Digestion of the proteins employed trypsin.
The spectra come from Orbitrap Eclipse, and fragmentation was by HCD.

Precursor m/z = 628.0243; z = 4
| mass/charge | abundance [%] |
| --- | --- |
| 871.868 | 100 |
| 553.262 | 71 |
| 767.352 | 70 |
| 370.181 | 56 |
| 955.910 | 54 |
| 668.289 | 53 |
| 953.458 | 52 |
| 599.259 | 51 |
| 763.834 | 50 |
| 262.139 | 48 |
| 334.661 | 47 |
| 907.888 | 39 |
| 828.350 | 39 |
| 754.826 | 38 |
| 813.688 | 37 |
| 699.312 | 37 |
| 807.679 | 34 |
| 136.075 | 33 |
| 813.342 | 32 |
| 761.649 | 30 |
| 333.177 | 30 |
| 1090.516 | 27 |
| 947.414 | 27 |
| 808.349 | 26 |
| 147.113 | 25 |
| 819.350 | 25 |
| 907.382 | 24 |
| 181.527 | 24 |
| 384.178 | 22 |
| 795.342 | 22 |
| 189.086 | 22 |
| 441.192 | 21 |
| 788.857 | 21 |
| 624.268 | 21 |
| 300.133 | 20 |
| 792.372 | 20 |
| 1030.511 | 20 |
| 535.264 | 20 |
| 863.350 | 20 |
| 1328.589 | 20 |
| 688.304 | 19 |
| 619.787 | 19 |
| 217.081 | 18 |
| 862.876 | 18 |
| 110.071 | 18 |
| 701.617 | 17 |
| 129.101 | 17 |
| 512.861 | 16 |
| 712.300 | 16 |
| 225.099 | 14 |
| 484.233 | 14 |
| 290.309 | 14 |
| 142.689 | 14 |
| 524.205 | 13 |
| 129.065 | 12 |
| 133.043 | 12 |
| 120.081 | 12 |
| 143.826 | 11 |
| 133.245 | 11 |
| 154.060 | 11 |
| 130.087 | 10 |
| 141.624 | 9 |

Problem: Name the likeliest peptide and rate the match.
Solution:
1) AGVM[+15.9949]HSPASEEC[+57.0215]FHSVVDGYADK - very high, 98%

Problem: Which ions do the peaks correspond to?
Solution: {"imm(H)": 110.071, "imm(F)": 120.081, "b2": 129.065, "y1-H2O": 129.101, "y1-NH3": 130.087, "imm(C(cam))": 133.043, "imm(Y)": 136.075, "y1": 147.113, "internal-SE-CO": 189.086, "internal-SE": 217.081, "internal-HS": 225.099, "y2": 262.139, "b6^2": 300.133, "y3": 333.177, "b8^2": 384.178, "internal-GVM[+15.9949]H": 441.192, "b6-CH4SO": 535.264, "y5": 553.262, "b6": 599.259, "y6": 668.289, "y12^2": 699.312, "y19^3": 712.300, "y13-H2O^2": 754.826, "y13^2": 763.834, "b8": 767.352, "y22^3": 813.342, "y14-H2O^2": 819.350, "y14^2": 828.350, "y15-NH3^2": 863.350, "b16^2": 871.868, "y16^2": 907.382, "y16^2 isotope": 907.888, "y17-NH3^2": 947.414, "y9": 953.458, "y17^2": 955.910, "y10": 1090.516}

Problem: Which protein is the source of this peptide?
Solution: Vitellogenin-like protein (A7TZE0), residues 480 to 502 (other genes whose proteins hold it: 2).

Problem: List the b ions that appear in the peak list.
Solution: b2, b6, b8 and b16.

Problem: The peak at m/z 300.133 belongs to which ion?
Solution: What appears at m/z 300.133 is b6^2, namely the first 6 residues (AGVMHS), charge 2+.